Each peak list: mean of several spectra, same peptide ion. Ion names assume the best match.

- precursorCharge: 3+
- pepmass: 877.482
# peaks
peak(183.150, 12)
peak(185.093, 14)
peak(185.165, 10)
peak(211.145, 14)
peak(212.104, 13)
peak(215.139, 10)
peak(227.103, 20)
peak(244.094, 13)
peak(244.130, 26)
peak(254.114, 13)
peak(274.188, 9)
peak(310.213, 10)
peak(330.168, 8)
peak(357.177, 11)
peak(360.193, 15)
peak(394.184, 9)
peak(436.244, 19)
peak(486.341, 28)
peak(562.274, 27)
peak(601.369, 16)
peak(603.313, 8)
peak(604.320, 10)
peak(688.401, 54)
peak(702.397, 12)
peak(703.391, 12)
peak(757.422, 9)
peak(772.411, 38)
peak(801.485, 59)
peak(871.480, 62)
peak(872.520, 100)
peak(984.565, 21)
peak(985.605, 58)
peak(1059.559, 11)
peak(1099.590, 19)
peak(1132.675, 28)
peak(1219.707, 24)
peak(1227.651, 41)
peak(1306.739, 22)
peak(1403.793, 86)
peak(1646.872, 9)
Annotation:
* 183.150 = internal PI-CO
* 185.093 = internal PS
* 211.145 = internal PI
* 244.094 = internal DQ
* 274.188 = y2
* 310.213 = internal PIV
* 330.168 = b7²⁺
* 357.177 = internal IDQ
* 394.184 = internal HQGA
* 436.244 = b9²⁺
* 486.341 = y4
* 562.274 = b6
* 601.369 = y5
* 603.313 = internal PSSFLA
* 688.401 = y6
* 702.397 = y13²⁺
* 757.422 = y14-H2O²⁺
* 772.411 = b8
* 801.485 = y7
* 871.480 = b9
* 872.520 = y8
* 984.565 = b10
* 985.605 = y9
* 1099.590 = b11
* 1132.675 = y10
* 1219.707 = y11
* 1227.651 = b12
* 1306.739 = y12
* 1403.793 = y13
* 1646.872 = y15
Top hit: APHQGAPIVIDQPSSFLAISDLVVR, probability 0.99
PTMs: none | Formula: C119H192N32O35 | Theoretical neutral mass: 2629.4228 Da | Intensity explained: 86%

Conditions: The sample comes from Escherichia coli. Fragmentation mode: HCD.